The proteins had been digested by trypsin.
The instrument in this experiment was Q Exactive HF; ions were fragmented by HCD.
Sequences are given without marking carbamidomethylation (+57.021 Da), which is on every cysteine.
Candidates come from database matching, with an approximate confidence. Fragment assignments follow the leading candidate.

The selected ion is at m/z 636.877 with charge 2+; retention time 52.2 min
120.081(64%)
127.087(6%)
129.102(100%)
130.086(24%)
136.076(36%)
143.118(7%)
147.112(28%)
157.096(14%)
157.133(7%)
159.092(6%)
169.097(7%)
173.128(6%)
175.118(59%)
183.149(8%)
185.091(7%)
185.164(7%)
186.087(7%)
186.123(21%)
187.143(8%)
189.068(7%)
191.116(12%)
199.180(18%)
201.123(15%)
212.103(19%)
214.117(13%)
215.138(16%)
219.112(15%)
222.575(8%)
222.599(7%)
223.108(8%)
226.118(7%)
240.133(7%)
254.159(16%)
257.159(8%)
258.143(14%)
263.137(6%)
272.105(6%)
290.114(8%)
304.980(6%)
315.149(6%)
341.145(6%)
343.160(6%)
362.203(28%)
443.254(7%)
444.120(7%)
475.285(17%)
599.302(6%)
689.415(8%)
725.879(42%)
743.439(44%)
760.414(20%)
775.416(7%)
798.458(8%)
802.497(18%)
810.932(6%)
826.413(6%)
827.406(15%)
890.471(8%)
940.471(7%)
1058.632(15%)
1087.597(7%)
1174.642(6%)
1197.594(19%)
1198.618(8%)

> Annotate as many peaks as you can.
147.112 = y1, 362.203 = y3, 475.285 = y4, 689.415 = y6, 802.497 = y7, 798.458 = b7, 129.102 = y1-H2O, 130.086 = y1-NH3, 257.159 = y2-H2O, 258.143 = y2-NH3, 226.118 = b2-NH3, 341.145 = b3-NH3

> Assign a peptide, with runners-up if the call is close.
KNDIITIISQK
Certainty: 0.99
Close rivals: -